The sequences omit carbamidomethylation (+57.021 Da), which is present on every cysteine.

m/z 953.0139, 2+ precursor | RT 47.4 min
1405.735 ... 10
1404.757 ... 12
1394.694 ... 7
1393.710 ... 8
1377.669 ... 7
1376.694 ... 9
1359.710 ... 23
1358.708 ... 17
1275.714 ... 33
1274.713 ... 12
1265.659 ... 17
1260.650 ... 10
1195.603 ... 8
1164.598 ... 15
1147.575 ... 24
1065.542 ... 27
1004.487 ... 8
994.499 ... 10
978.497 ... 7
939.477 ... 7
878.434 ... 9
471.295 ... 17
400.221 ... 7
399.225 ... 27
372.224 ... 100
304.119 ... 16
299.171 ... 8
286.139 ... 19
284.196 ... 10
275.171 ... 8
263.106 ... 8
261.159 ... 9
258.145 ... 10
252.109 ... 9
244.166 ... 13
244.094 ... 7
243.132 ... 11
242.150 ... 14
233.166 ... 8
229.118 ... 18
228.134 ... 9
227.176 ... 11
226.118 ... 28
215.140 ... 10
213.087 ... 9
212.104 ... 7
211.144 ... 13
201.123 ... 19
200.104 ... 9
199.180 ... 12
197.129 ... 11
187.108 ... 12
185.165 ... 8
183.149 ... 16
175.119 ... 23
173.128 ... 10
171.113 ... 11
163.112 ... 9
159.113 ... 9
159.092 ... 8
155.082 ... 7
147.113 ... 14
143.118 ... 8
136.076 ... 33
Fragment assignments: y1 +K = 147.113 | y2 +Q = 275.171 | y3 +P = 372.224 | y4 +V = 471.295 | y8 = 994.499 | y9 +A = 1065.542 | y10 +V = 1164.598 | y11 +T = 1265.659 | y12 +Q = 1393.710 | b2 +ID = 229.118 | b4 +LG = 399.225 | y2-NH3 = 258.145 | y10-NH3 = 1147.575 | y12-NH3 = 1376.694 | a2 = 201.123 | int(LGL) = 284.196 | int(DLG) = 286.139 | int(GLQ) = 299.171 | int(GLQT) = 400.221
Proposed peptides:
- IDLGLQTVANDFFVPQK, 0.99
Modifications: none
Calculated monoisotopic mass: 1904.0044 Da
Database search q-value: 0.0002
Precursor neutral mass: 1904.013 Da

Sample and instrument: The analysed material came from Pocillopora acuta. Experimental condition: material: whole larvae (pool of 10); time: stage 4 settler. Digestion protease: trypsin. Which instrument and fragmentation? Q Exactive HF and HCD.